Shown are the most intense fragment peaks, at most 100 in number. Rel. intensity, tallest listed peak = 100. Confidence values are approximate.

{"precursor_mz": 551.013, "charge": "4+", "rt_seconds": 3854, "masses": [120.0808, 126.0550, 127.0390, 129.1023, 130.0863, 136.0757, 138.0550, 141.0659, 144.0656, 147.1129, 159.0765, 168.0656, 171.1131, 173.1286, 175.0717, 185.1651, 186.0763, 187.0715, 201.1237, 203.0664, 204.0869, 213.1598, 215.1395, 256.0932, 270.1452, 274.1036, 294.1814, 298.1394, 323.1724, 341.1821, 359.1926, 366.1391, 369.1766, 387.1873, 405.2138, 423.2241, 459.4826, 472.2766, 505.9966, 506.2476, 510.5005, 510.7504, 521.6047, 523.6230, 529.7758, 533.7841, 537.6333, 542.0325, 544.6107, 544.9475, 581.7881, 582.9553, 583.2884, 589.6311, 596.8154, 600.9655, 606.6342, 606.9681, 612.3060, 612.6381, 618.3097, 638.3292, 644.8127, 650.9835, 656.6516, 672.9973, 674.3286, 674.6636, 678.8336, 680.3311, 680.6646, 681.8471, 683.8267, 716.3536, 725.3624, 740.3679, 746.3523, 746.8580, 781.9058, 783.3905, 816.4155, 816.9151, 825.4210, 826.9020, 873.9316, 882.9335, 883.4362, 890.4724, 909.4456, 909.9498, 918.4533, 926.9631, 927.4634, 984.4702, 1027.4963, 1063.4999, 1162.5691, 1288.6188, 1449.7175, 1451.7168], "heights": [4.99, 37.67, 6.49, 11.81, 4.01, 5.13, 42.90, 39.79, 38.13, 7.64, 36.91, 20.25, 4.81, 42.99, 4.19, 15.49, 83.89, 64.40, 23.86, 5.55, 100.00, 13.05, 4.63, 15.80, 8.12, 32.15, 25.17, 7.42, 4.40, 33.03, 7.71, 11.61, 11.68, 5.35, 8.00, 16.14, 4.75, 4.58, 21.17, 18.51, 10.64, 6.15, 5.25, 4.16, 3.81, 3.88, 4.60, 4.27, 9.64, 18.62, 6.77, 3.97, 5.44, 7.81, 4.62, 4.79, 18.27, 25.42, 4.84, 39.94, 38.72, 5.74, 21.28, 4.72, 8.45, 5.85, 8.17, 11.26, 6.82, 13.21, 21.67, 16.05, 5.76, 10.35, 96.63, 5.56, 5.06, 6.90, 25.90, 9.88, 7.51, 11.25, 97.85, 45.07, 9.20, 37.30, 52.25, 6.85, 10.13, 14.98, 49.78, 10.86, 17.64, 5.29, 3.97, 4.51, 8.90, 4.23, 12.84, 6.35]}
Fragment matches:
- 147.1129: y1+ +K
- 294.1814: y2+ +F
- 423.2241: y3+ +E
- 1063.4999: y8+
- 1162.5691: y9+ +V
- 581.7881: y9++
- 638.3292: y10++ +L
- 681.8471: y11++ +S
- 1449.7175: y12+ +S
- 725.3624: y12++
- 781.9058: y13++ +L
- 521.6047: y13+++
- 825.4210: y14++ +S
- 882.9335: y15++ +D
- 187.0715: b2+ +AD
- 274.1036: b3+ +S
- 387.1873: b4+ +L
- 129.1023: y1-H2O+
- 130.0863: y1-NH3+
- 405.2138: y3-H2O+
- 716.3536: y12-H2O++
- 816.4155: y14-H2O++
- 873.9316: y15-H2O++
- 256.0932: b3-H2O+
- 369.1766: b4-H2O+
- 159.0765: a2+
- 359.1926: a4+
- 138.0550: HexNAc fragment oxonium
- 144.0656: HexNAc fragment oxonium
- 168.0656: HexNAc-2H2O oxonium
- 186.0763: HexNAc-H2O oxonium
- 204.0869: HexNAc oxonium
- 366.1391: HexHexNAc oxonium
- 510.5005: Y1++++
- 612.6381: Y0+++
- 680.3311: Y1+++
- 918.4533: Y0++
- 173.1286: int SL-CO
- 175.0717: int SS
- 185.1651: int LV-CO
- 201.1237: int SL
- 203.0664: int DS
- 213.1598: int LV
- 120.0808: immonium F
- 510.7504: Y1++++ M+1
- 680.6646: Y1+++ M+1
- 816.9151: y14-H2O++ M+1
- 883.4362: y15++ M+1
Putative peptide: ADSLSSLVTRHMDEFK with O-linked sugar of composition HexNAc1Hex1 (+365.132 Da); the site is not settled
Probability correct: 90%

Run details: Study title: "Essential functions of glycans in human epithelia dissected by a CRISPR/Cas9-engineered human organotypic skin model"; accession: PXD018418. Sampled organism(s): Homo sapiens. Human N/TERT-1 keratinocytes, used to build CRISPR/Cas9-engineered organotypic skin tissues, were profiled for O-GalNAc glycoproteome. Digests were desialylated, enriched by Jacalin lectin weak affinity chromatography and fractionated at high pH before ETD/HCD analysis. The sample: run type: fraction series; strain: N/TERT-1 keratinocytes; material: cells; medium: Keratinocyte Serum-free Medium; extract: Jacalin LWAC O-GalNAc glycopeptide enrichment after neuraminidase; fraction: high pH fraction 3. The proteins were cleaved with trypsin. Analysis was carried out on Orbitrap Fusion Lumos.